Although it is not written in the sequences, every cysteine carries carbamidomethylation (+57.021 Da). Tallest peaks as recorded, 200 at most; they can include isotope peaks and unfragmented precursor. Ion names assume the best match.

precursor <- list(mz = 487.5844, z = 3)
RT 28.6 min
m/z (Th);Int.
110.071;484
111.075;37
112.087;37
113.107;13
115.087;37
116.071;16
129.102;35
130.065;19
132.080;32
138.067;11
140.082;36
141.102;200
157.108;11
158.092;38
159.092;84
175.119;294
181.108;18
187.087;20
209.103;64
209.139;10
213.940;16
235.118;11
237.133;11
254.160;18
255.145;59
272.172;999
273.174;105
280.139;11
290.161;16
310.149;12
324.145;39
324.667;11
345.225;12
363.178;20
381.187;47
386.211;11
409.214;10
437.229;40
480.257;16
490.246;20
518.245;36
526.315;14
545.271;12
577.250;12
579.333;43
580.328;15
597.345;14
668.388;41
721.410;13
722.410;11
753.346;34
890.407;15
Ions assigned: 175.12 y1 | 272.17 y2 | 545.27 y5 | 437.23 b3 | 290.16 b5^2 | 409.21 b7^2 | 157.11 y1-18 | 158.09 y1-17 | 254.16 y2-18 | 255.15 y2-17 | 490.25 b4-18 | 181.11 internal HA-28 | 209.10 internal HA | 209.14 internal HV-28 | 237.13 internal HV | 280.14 internal HAA | 310.15 internal ATH | 324.15 internal WH | 381.19 internal HAAT | 110.07 imm H | 112.09 imm R-17 | 159.09 imm W | 111.08 imm H+i | 273.17 y2+i
Possible identities: {"LWHAATHVGTDPR": "secure, 99%"}
Monoisotopic mass: 1459.7320 Da
Bonds covered: 6 of 12
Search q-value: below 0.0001

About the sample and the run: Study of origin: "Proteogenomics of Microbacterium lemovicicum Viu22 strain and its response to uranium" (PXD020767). The origin of the sample is Microbacterium sp. LEw-1055. Protein cleavage by trypsin. Acquired on Q Exactive HF.